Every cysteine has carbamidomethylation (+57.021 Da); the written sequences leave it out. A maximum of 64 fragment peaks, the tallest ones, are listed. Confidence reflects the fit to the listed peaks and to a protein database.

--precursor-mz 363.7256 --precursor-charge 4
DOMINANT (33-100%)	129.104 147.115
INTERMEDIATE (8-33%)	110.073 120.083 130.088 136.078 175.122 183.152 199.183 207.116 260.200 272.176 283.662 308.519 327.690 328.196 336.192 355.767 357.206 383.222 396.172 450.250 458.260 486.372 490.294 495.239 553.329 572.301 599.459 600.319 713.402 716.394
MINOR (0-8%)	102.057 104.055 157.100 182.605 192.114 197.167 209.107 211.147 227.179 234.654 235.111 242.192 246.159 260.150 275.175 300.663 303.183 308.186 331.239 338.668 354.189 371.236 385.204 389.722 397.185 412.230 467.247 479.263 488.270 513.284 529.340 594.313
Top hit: VKLTSPIISTHAGK (prob. 0.99)
Modified residues: none
Molecular formula: C65H114N18O19
Theoretical neutral mass: 1450.8508 Da
Precursor mass error: +15.5 ppm
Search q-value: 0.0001
From protein: DegV family protein (RAK27_17805, A0AAW9K8J9)
Residues: 257-270
Protein's organism: Carnobacterium maltaromaticum
Neutral mass: 1450.873 Da
Residues the ladder does not order: V1-S5, P6-I7, A12-G13
Interpreted peaks: H immonium 110.073 | y(1)-H2O 129.104 | y(1)-NH3 130.088 | y(1) 147.115 | b(2)-NH3 211.147 | y(3) 275.175 | y(6)++ 300.663 | y(9)+++ 308.519 | y(7)++ 357.206 | y(4) 412.230 | y(5) 513.284 | b(5) 529.340 | y(6) 600.319 | y(7) 713.402

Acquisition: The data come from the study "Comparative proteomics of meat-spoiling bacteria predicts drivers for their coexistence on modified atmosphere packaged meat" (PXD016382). The sample: material: bacterial cells; medium: meat simulation medium; time: exponential growth phase. The digesting enzyme was trypsin. Mass spectrometer: Q Exactive HF-X. Fragmentation method: HCD.